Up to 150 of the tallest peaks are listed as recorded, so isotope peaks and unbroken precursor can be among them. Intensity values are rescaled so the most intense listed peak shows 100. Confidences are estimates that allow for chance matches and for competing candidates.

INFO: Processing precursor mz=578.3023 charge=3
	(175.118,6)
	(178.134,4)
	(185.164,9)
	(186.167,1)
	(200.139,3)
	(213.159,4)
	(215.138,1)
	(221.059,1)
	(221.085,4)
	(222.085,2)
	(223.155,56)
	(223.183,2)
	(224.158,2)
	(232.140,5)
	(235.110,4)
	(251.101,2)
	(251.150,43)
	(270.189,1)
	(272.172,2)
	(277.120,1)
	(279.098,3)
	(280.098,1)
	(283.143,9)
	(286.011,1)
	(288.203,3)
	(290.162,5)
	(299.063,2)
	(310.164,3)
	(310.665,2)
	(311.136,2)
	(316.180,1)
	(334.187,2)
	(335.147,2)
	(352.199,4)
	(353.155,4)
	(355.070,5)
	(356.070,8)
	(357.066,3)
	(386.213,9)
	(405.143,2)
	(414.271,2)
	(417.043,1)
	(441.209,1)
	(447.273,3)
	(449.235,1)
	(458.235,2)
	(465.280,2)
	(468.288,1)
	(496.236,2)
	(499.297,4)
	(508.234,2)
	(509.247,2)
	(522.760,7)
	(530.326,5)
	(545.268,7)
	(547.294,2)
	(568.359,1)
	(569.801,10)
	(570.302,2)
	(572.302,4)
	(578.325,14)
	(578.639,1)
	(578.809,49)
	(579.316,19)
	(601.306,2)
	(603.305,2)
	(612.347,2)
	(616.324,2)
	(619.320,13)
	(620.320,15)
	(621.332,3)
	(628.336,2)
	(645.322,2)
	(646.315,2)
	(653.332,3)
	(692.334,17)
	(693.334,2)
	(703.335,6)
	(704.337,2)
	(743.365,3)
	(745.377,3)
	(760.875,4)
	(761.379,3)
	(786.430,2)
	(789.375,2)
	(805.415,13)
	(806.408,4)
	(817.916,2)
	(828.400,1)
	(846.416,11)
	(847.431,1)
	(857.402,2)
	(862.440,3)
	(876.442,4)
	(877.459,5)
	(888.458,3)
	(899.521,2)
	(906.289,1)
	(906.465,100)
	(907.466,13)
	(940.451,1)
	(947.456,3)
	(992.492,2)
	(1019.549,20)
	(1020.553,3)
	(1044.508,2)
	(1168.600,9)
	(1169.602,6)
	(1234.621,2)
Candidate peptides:
1) VLSQHPTINDELPNR, fairly high
Molecular formula: C74H121N23O25
Calculated monoisotopic mass: 1731.8904 Da
Error: -3.1 ppm
Explained intensity: 11%
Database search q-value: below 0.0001
From protein: Flavin-containing monooxygenase 5 (Fmo5, G3HP87)
Protein positions: 278-292
Precursor neutral mass: 1731.885 Da
Ions assigned:
y1: 175.118
a2: 185.164
a2+i: 186.167
b2: 213.159
y3: 386.213
y4: 499.297
b5-18: 547.294
prec-18^3: 572.302
y5: 628.336
y11^2: 653.332
y6: 743.365
y13^2: 760.875
y13^2+i: 761.379
y7: 857.402
y10: 1168.600
y10+i: 1169.602

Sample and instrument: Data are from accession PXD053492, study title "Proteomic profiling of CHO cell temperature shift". Species of origin: Cricetulus griseus. Sample details: strain: CHO-K1 (monoclonal antibody producing); material: cells; medium: SFM-II; treatment: temperature shift to 31 °C. Proteins were cut into peptides with trypsin. The measurements used Orbitrap Eclipse as the mass spectrometer and HCD for fragmentation.